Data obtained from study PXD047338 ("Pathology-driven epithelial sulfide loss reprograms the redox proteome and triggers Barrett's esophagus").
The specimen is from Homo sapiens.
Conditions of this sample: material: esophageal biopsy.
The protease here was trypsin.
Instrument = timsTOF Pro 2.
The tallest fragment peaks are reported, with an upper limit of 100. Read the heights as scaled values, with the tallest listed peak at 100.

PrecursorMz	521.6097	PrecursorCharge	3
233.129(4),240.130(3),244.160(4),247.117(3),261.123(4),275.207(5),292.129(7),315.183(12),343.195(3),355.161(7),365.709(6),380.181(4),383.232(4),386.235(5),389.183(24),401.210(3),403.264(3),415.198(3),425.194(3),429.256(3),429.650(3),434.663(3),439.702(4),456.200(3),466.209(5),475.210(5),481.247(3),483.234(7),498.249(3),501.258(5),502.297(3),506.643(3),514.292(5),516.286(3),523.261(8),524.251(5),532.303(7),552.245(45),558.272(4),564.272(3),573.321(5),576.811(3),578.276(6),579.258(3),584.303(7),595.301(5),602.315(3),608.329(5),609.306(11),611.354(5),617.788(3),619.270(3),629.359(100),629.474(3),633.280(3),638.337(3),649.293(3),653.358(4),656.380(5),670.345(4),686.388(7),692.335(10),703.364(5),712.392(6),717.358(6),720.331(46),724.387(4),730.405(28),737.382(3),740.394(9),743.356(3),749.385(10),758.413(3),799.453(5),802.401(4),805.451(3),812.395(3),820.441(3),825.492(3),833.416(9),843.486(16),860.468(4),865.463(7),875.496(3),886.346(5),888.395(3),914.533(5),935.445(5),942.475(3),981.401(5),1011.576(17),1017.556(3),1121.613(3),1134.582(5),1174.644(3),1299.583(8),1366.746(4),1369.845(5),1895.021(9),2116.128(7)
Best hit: PYQYPALTPEQKK, 0.99
Modified residues: none; Chemical formula: C73H111N17O21; Error: -4.3 ppm; Share of listed intensity explained: 56%; Bond coverage: 10 of 12; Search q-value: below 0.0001
Assigned peaks:
- 629.36: y5
- 720.33: b6
- 552.25: b4
- 730.41: y6
- 389.18: b3
- 1011.58: y9
- 843.49: y7
- 315.18: y5²⁺
- 692.34: a6
- 833.42: b7
- 532.30: y4
- 292.13: YQ internal
- 355.16: PEQ internal
- 712.39: y6-H2O
- 365.71: y6²⁺
- 524.25: a4
- 514.29: y4-H2O
- 914.53: y8
- 611.35: y5-H2O
- 386.24: y3-NH3
- 275.21: y2
- 261.12: b2
- 724.39: y12-H2O²⁺
- 233.13: a2
- 825.49: y7-H2O
- 1174.64: y10
- 649.29: b5
- 403.26: y3